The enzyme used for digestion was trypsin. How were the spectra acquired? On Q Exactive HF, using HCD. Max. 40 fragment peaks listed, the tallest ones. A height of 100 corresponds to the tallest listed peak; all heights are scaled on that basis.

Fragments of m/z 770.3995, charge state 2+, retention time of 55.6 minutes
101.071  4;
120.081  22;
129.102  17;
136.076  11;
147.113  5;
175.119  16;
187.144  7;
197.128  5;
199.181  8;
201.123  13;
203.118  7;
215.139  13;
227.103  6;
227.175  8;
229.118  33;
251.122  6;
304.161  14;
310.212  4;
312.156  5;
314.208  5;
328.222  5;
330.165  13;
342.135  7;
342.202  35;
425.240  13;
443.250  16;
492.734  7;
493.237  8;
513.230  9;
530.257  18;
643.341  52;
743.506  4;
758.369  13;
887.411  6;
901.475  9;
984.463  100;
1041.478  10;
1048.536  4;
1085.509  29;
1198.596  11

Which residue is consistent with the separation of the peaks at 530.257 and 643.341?
Taking the difference yields 113.084, in agreement with leucine or isoleucine (L/I), residue mass 113.084.

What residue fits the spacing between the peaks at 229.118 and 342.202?
Gap: 113.084 | Match: leucine or isoleucine (L/I) | Residue mass: 113.084

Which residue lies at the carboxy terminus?
Residue: arginine (R).

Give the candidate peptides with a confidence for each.
- IDILTPEDLPEER: confident

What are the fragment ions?
175.119 is y1, 187.144 is internal LT-CO, 197.128 is internal LT-H2O, 199.181 is internal IL-CO, 201.123 is a2, 215.139 is internal LT, 227.103 is internal PE, 227.175 is internal IL, 229.118 is b2, 304.161 is y2, 310.212 is internal ILT-H2O, 314.208 is a3, 328.222 is internal ILT, 342.202 is b3, 443.250 is internal DILT, 492.734 is y8++, 493.237 is y8++ isotope, 513.230 is y4-NH3, 530.257 is y4, 643.341 is y5, 758.369 is y6, 887.411 is y7, 984.463 is y8, 1085.509 is y9, 1198.596 is y10